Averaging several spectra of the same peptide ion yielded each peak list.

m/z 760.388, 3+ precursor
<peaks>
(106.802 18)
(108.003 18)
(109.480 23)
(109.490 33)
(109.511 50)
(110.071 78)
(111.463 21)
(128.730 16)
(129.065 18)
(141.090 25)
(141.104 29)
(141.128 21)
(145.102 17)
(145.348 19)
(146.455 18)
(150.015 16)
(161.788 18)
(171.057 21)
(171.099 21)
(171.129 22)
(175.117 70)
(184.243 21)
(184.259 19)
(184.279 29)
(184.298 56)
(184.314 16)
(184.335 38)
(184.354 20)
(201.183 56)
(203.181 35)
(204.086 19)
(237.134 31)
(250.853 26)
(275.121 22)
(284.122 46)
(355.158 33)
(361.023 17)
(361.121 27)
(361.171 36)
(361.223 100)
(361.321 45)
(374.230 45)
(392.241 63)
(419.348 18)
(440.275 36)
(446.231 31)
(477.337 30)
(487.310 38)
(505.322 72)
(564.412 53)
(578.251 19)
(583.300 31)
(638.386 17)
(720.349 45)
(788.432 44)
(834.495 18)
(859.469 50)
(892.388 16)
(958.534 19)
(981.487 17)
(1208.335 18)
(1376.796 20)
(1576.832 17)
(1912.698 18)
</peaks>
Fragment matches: imm. H 110.071 | y1 175.117 | internal PEG 284.122 | internal PEGA 355.158 | b1 392.241 | y4 446.231 | a2 477.337 | b2-H2O 487.310 | b2 505.322 | y5 583.300 | y6 720.349 | b5 788.432 | b6 859.469 | b7 958.534
Best match: [+304.2054]-SIPEGAVVC[+57.0215]NVEHHVGDR
Posterior probability: 99%
Not ruled out: none
Molecular formula: C89[13C]7H155N30[15N]O31S; Calculated mass: 2278.1431 Da; Bonds covered: 9 of 17; Protein match: Large ribosomal subunit protein uL2z (RPL8A, P46286); Protein positions: 106-123; Taxon: Arabidopsis thaliana

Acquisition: The sample material stems from Arabidopsis thaliana. Fragmentation technique: HCD.